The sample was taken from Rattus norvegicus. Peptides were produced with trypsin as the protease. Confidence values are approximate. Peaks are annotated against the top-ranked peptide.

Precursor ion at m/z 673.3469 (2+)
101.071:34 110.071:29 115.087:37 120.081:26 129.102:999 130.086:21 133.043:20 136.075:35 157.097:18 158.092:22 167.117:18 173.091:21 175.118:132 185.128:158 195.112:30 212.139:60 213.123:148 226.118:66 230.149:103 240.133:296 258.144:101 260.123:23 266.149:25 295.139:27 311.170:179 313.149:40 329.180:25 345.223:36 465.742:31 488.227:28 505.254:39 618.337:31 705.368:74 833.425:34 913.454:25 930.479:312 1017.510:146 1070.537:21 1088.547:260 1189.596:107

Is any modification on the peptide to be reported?
Yes, list carbamidomethylation on the N-terminus and carbamidomethylation on C9.

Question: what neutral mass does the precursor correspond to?
Multiplying (m/z − 1.00728) by 2 gives a neutral mass of 1344.679 Da.

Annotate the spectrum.
Imm-Q (101.07), a1+ (129.10), Imm-C(cam) (133.04), b1+ (157.10), y1-NH3+ (158.09), int. TA (173.09), y1+ (175.12), int. PQ (226.12), a2+ (230.15), b2-H2O+ (240.13), b2+ (258.14), int. TAS (260.12), int. SPQ-H2O (295.14), b3-H2O+ (311.17), int. SPQ (313.15), b3+ (329.18), y3+ (345.22), y8++ (465.74), y4-NH3+ (488.23), y4+ (505.25), y5+ (618.34), y6+ (705.37), y7+ (833.43), y8-NH3+ (913.45), y8+ (930.48), y9+ (1017.51), y10-H2O+ (1070.54), y10+ (1088.55), y11+ (1189.60)

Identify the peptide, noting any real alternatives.
[+57.0215]-VTASPQSLC[+57.0215]GLR - 85%

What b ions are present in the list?
b1, b2 and b3.

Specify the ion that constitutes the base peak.
The signal at m/z 129.102 is annotated a1+: the first residue (V), charge 1+, minus CO.

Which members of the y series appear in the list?
y1, y3, y4, y5, y6, y7, y8, y9, y10 and y11.

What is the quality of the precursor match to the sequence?
Calculated m/z 673.3483 implies an error of -2.0 ppm.